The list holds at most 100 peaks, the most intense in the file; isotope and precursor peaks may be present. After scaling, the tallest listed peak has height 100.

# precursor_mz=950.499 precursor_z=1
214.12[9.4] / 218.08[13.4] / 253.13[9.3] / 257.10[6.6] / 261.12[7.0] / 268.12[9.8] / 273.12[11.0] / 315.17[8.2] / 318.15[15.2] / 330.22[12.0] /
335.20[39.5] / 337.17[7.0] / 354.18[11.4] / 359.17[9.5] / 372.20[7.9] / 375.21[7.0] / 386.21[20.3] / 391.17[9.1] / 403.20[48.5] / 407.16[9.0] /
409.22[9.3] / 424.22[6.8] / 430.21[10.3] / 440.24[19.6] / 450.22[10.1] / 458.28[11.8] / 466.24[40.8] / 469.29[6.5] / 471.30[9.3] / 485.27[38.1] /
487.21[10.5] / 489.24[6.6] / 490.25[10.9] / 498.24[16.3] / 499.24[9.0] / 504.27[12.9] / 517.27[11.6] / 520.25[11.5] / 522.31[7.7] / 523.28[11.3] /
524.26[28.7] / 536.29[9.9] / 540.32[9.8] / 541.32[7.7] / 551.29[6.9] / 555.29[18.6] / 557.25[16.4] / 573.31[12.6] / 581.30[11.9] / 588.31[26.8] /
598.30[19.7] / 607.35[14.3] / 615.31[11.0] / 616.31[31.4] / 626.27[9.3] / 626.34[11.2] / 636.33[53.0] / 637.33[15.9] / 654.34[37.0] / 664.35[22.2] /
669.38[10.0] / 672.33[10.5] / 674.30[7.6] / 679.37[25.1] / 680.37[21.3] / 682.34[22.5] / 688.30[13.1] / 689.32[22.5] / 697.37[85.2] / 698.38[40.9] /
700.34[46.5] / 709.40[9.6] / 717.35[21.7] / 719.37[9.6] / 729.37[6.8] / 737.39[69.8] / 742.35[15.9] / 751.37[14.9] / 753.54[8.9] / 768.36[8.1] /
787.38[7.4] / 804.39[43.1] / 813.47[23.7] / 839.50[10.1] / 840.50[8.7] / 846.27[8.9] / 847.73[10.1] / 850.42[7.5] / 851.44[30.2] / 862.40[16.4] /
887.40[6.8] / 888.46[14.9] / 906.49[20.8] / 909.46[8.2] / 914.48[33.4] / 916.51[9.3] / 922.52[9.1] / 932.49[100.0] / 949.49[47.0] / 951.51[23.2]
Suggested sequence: VNTGLMTSK, very high, 99%
Share of listed intensity explained: 37%
Bond coverage: 8 of 8
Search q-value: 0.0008
Protein match: CAP-Gly domain-containing linker protein 4 (CLIP4, Q8N3C7)
Protein's organism: Homo sapiens
Neutral mass: 949.492 Da
Order not shown by the fragments: none
Peak identities:
- b2, 214.12
- int NTG, 273.12
- b3, 315.17
- y3, 335.20
- b4-H2O, 354.18
- b4, 372.20
- int NTGL, 386.21
- int TGLM, 403.20
- y4, 466.24
- b5, 485.27
- b6-H2O, 598.30
- b6, 616.31
- y6, 636.33
- b7-NH3, 700.34
- b7, 717.35
- y7-H2O, 719.37
- y7, 737.39
- b8-NH3, 787.38
- b8, 804.39
- y8, 851.44
- precursor-H2O, 932.49

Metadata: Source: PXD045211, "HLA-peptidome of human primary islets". Derived from Homo sapiens. Conditions of this sample: material: pancreatic islets; clinical group: non-diabetic donor; treatment: none (untreated); extract: HLA class I-bound peptides (W6/32 immunoprecipitation). These peptides were analyzed without prior protease digestion. Tandem mass spectra were obtained on timsTOF SCP.